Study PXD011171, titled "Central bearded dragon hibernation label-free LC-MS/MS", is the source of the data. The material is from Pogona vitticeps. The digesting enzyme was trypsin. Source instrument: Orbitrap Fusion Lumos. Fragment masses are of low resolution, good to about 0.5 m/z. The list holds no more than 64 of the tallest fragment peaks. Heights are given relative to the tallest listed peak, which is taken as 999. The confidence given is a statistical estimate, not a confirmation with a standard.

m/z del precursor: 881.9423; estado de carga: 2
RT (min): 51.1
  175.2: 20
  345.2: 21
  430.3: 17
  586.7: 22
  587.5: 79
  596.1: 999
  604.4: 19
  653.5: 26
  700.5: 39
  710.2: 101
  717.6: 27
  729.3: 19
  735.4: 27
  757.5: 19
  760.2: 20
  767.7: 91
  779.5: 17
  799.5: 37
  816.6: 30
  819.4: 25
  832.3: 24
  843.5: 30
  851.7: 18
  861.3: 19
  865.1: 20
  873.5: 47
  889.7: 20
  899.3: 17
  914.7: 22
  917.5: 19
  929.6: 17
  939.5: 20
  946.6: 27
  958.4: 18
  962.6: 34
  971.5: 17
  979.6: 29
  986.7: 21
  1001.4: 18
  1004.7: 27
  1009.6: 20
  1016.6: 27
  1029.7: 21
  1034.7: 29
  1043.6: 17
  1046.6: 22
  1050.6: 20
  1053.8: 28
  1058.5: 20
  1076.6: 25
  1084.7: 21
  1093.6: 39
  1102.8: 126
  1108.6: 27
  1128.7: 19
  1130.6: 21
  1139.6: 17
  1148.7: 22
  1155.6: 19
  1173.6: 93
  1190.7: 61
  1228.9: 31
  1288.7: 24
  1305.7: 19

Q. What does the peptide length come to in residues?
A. It has 16 residues.

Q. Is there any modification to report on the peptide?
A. None.

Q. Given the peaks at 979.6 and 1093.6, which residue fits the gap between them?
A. That is a gap of 114.0, so it matches asparagine (N) (residue mass 114.0).

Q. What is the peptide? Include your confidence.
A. GGDDLDPNYVLSSRVR
Conf.: almost certain

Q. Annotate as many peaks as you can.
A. 175.2 -> y1; 345.2 -> b4; 596.1 -> y10²⁺; 604.4 -> y5; 653.5 -> y11²⁺; 700.5 -> y6-NH3; 710.2 -> y12²⁺; 717.6 -> y6; 767.7 -> y13²⁺; 799.5 -> y7-NH3; 816.6 -> y7; 962.6 -> y8-NH3; 979.6 -> y8; 1046.6 -> b10; 1076.6 -> y9-NH3; 1093.6 -> y9; 1173.6 -> y10-NH3; 1190.7 -> y10; 1288.7 -> y11-NH3